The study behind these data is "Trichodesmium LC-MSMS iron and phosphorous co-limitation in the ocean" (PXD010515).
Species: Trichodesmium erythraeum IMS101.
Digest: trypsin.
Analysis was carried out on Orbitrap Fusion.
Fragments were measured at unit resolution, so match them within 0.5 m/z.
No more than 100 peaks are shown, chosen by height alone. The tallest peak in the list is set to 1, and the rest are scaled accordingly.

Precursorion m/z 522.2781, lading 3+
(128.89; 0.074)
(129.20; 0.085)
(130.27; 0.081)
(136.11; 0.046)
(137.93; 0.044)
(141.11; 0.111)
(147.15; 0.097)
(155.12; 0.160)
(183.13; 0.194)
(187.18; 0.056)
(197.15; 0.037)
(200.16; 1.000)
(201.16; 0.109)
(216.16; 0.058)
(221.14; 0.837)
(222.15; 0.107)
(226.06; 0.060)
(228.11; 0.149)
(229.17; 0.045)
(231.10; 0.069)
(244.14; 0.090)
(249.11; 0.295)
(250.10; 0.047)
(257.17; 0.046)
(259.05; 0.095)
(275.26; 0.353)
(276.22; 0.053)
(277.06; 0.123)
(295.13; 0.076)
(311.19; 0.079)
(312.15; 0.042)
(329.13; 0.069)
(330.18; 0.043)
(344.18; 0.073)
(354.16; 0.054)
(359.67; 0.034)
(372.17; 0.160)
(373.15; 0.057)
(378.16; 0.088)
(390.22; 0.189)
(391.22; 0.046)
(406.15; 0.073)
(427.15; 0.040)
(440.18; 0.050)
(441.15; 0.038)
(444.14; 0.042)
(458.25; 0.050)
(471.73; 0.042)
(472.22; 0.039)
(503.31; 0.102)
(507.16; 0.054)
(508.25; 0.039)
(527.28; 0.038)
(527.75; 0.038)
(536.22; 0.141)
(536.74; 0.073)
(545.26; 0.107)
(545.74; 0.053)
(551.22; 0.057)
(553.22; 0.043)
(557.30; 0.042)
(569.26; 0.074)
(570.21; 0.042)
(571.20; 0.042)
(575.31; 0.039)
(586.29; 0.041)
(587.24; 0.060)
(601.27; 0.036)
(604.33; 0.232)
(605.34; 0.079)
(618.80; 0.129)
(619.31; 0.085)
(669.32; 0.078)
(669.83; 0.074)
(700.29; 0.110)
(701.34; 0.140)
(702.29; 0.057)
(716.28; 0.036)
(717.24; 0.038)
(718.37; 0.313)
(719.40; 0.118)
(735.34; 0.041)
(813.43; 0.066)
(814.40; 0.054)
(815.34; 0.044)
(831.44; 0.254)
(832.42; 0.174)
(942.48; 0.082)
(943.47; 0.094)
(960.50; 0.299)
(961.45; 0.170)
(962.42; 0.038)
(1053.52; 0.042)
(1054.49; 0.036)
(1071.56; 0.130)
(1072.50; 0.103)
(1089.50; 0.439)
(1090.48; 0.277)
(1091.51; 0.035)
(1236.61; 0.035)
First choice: NITFEELNTIDKK 0.99
Mods: none
Theoretical neutral mass: 1563.8144 Da
Explained intensity: 51%
Protein: DUF4346 domain-containing protein (Tery_0034, Q11AC0)
Protein positions: 2-14
Neutral mass: 1563.812 Da
Peak assignments:
200.16 a2
1089.50 y9
275.26 y2
718.37 y6
960.50 y8
1090.48 y9 iso1
831.44 y7
604.33 y5
390.22 y3
832.42 y7 iso1
372.17 y3-H2O
228.11 b2
536.22 y9-H2O 2+
1071.56 y9-H2O
618.80 y10 2+
719.40 y6 iso1
545.26 y9 2+
1072.50 y9-H2O iso1
503.31 y4
147.15 y1
943.47 y8-NH3 or b8-H2O
942.48 y8-H2O
311.19 b3-H2O
669.32 y11 2+
329.13 b3
813.43 y7-H2O
458.25 b4-H2O
257.17 y2-H2O
391.22 y3 iso1
586.29 y5-H2O
716.28 b6-H2O
1236.61 y10
359.67 y6 2+